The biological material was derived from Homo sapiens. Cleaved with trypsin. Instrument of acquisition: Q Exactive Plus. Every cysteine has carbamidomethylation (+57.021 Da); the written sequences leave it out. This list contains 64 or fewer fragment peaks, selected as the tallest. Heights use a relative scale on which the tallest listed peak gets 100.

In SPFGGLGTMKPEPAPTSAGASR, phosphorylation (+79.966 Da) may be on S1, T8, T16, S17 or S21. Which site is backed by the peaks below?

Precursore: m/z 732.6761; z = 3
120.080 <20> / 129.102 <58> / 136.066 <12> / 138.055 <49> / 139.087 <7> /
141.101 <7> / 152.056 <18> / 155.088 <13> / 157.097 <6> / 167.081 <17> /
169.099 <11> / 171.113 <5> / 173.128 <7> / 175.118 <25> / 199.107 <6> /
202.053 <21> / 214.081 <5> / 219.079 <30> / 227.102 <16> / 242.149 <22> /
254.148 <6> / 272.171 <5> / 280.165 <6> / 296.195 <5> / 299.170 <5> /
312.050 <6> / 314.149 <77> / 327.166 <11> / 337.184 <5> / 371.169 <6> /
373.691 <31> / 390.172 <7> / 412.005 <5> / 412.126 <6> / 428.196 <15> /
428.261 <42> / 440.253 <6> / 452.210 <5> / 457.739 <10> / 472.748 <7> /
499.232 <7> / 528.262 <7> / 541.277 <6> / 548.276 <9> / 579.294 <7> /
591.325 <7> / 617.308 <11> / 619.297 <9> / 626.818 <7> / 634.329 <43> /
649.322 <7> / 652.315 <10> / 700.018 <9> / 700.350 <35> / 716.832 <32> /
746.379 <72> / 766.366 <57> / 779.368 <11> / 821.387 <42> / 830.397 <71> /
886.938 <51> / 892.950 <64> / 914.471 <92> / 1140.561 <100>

S1, not T8, is consistent with b3 at 412.126 and y19^2+ at 892.950. Take y8 at 746.379, y10 at 914.471 and y12 at 1140.561: this evidence fits S1 and not T16. Ion(s) y8 at 746.379, y10 at 914.471 and y12 at 1140.561: match for S1, no match for S17. Site: S1. Peptide: S(+79.97)PFGGLGTMKPEPAPTSAGASR.

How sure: confident, 99%
What each peak is:
120.080	imm. F
167.081	b2-H3PO4
171.113	int GL
175.118	y1
199.107	int PT
227.102	int PE
314.149	b3-H3PO4
371.169	b4-H3PO4
373.691	y8^2+
412.126	b3
428.196	b5-H3PO4
457.739	y10^2+
528.262	b11-H3PO4^2+
541.277	b6-H3PO4
548.276	y6
649.322	y7
700.018	precursor-H3PO4^3+
700.350	y14^2+
746.379	y8
892.950	y19^2+
914.471	y10
1140.561	y12